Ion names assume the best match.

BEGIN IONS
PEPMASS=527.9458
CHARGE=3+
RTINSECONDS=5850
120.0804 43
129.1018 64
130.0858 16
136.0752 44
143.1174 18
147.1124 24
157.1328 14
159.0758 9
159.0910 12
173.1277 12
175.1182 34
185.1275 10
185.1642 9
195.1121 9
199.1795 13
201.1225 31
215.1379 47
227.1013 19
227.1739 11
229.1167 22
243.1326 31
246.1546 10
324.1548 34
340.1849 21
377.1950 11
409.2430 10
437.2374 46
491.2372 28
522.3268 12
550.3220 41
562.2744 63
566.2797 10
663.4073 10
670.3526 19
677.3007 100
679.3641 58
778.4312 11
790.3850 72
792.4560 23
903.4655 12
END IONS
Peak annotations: 175.12: y1; 195.11: int(PP); 199.18: int(LI-CO); 201.12: int(LD-CO); 215.14: a2; 227.10: int(EP); 227.17: int(LI); 229.12: int(LD); 243.13: b2; 246.15: y2; 324.15: int(EPP); 340.18: b3; 377.20: y3; 409.24: a4; 437.24: b4; 491.24: y4; 550.32: int(PPELI); 562.27: y5; 566.28: b5; 663.41: int(PPELIL); 670.35: y12++; 677.30: y6; 679.36: b6; 790.39: y7; 903.47: y8
First choice: LEPPELILDANMAR
Confidence: confident, 99%
Modified residues: none; Elemental formula: C69H116N18O22S; Explained intensity: 70%; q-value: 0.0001; Source protein: Titin (Ttn, A2ASS6); Taxon: Mus musculus; Stretches of unproven order: L1-E2

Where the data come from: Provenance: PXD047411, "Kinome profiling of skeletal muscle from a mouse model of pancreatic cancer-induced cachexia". Source species: Mus musculus. The study examines how pancreatic cancer-induced cachexia changes the active kinome of skeletal muscle. Mice received orthotopic pancreatic cancer cells or a sham surgery. Quadriceps muscle was collected when tumour-bearing mice showed cachexia and was profiled by kinase inhibitor bead enrichment and LC-MS/MS. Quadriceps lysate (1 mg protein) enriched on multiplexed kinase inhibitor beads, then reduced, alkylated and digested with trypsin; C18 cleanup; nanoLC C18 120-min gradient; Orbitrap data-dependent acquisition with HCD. Sample details: strain: C57BL/6J; material: quadriceps muscle; extract: multiplexed kinase inhibitor bead enrichment. The sample was digested using trypsin. Fragmentation by HCD; spectra measured on Q Exactive HF.